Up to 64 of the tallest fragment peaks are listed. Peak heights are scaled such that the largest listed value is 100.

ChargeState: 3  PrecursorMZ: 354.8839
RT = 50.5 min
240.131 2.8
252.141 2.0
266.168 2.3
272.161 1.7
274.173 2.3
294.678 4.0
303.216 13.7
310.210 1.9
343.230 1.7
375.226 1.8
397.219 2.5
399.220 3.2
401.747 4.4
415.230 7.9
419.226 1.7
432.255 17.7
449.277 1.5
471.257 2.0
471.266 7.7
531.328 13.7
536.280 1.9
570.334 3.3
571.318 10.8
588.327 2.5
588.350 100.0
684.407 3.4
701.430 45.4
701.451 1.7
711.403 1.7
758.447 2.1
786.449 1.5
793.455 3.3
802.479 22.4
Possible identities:
1. FITLGVEKR [99%]
Modifications: none; Chemical formula: C49H83N13O13; Precursor mass error: +6.1 ppm; Share of listed intensity explained: 85%; Bonds covered: 6 of 8; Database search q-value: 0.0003; Observed mass: 1061.630 Da
Interpreted peaks:
| m/z | ion |
|---|---|
| 266.168 | y4++ |
| 272.161 | internal TLG |
| 294.678 | y5++ |
| 303.216 | y2 |
| 401.747 | y7++ |
| 415.230 | y3-NH3 |
| 432.255 | y3 |
| 449.277 | y8-H2O++ |
| 531.328 | y4 |
| 570.334 | y5-H2O |
| 571.318 | y5-NH3 |
| 588.350 | y5 |
| 684.407 | y6-NH3 |
| 701.430 | y6 |
| 802.479 | y7 |

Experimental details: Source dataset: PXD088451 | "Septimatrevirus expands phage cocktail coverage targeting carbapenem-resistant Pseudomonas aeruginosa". For digestion, trypsin was used. Instrument: timsTOF HT.